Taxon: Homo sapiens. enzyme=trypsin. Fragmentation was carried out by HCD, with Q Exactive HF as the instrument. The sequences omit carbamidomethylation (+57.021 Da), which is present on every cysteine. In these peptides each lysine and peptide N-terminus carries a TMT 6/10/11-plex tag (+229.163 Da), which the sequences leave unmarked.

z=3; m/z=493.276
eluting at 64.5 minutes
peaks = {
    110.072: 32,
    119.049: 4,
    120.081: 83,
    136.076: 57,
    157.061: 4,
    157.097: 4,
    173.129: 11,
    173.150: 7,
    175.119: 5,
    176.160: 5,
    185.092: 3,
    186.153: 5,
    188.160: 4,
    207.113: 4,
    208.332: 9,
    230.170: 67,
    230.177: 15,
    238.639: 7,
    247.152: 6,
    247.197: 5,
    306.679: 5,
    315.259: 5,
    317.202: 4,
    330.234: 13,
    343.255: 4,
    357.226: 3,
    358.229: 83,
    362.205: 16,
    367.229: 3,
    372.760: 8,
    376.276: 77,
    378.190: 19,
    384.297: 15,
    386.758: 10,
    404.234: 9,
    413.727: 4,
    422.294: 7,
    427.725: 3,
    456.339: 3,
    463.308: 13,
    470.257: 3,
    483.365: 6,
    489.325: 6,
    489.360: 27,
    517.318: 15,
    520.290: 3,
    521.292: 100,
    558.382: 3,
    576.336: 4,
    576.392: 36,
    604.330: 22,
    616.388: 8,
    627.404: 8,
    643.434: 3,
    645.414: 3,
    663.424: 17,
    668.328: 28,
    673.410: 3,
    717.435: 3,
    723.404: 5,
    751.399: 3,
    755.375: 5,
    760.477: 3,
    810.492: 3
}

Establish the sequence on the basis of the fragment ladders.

The 3+ precursor at m/z 493.276 corresponds to a neutral mass of 1476.806 Da.

For the y series, read from the C-terminus and start from water plus a proton (19.018):
y1 376.276: +357.258 = K(+229.16)
y2 489.360: +113.084 = L/I
y3 576.392: +87.032 = S
y4 663.424: +87.032 = S
y5 810.492: +147.068 = F
From the final y ion to the whole peptide (MH+): 667.32 = an open gap

Reading from the N-terminal end, the b series starts at a proton (1.007):
b1 358.229: +357.222 = Q with the terminal +229.16
b2 521.292: +163.063 = Y
b3 668.328: +147.036 = M(+15.99)

Match: QYM[Oxidation]FSSLK, calculated mass 1476.805 Da. Caveat: nothing in these steps tells L from I.

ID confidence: 0.99
Peak assignments: 521.292 [b_2], 358.229 [b_1], 120.081 [immonium F], 376.276 [y_1], 230.170 [tag ion], 136.076 [immonium Y], 576.392 [y_3], 668.328 [b_3], 489.360 [y_2], 604.330 [b_3-CH4SO], 663.424 [y_4], 330.234 [a_1], 558.382 [y_3-H2O], 751.399 [b_4-CH4SO], 645.414 [y_4-H2O], 810.492 [y_5]